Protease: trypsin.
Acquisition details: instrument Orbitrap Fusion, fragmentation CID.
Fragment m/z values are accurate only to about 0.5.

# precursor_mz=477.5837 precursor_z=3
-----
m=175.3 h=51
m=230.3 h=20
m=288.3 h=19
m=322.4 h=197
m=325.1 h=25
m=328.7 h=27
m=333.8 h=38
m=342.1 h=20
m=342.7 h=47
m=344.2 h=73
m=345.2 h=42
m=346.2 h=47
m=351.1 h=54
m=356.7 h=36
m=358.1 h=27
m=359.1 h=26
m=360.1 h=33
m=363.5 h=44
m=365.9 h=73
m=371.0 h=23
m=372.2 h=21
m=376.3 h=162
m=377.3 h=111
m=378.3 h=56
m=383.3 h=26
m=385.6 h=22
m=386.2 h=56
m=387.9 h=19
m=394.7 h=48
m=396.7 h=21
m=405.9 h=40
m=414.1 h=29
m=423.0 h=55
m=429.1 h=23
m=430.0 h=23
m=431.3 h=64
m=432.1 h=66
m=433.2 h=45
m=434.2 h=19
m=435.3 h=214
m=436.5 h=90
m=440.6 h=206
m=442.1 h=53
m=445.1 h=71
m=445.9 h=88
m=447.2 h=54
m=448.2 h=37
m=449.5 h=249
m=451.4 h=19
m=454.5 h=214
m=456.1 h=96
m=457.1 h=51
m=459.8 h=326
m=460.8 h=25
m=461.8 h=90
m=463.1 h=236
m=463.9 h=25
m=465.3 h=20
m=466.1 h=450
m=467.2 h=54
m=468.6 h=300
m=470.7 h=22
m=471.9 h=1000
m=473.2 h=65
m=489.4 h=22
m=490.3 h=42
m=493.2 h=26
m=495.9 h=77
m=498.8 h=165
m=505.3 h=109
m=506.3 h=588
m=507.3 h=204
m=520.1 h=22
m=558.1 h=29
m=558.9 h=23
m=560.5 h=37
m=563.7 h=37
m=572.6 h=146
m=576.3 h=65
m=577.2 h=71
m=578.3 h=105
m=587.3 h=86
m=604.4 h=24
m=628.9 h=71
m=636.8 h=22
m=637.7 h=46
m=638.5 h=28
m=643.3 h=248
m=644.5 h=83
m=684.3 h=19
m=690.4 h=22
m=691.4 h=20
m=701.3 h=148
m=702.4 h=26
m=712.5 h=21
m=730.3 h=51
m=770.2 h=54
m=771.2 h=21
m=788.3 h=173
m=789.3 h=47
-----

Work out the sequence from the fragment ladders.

The precursor sits at m/z 477.5837 with charge 3+, so the neutral mass is 1429.729 Da.

Stepping through the y ions from the C-terminus, beginning from water plus a proton (19.018):
y? 435.3: +416.3 = a gap, not read here
y? 506.3: +71.0 = A
y? 643.3: +137.0 = H
y? 730.3: +87.0 = S
The whole peptide (MH+) lies 700.4 above the last y ion, matching a gap that could be K(+229.16) + N, after taking off the terminal +229.16

b series, N-terminal end first, starting from the mass of a proton (1.007):
b1 344.2: +343.2 = N with the terminal +229.16
b2 473.2: +129.0 = E
b3 587.3: +114.1 = N
b4 701.3: +114.0 = N
b5 788.3: +87.0 = S

Putting the steps together: (+229.16)-NENNSHA[416.3 Da]. This is not a full sequence.

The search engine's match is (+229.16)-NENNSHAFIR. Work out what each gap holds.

416.3: FIR, 416.254 by calculation
The peptide's calculated mass is 1429.727 Da.

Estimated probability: 99%
Peak identities: [(322.4, "y5^2+"), (344.2, "b1"), (435.3, "y3"), (463.1, "b6^2+"), (471.9, "precursor-H2O^3+"), (473.2, "b2"), (498.8, "b7^2+"), (506.3, "y4"), (507.3, "y4 M+1"), (572.6, "b8^2+"), (587.3, "b3"), (643.3, "y5"), (644.5, "y5 M+1"), (701.3, "b4"), (702.4, "b4 M+1"), (730.3, "y6"), (788.3, "b5"), (789.3, "b5 M+1")]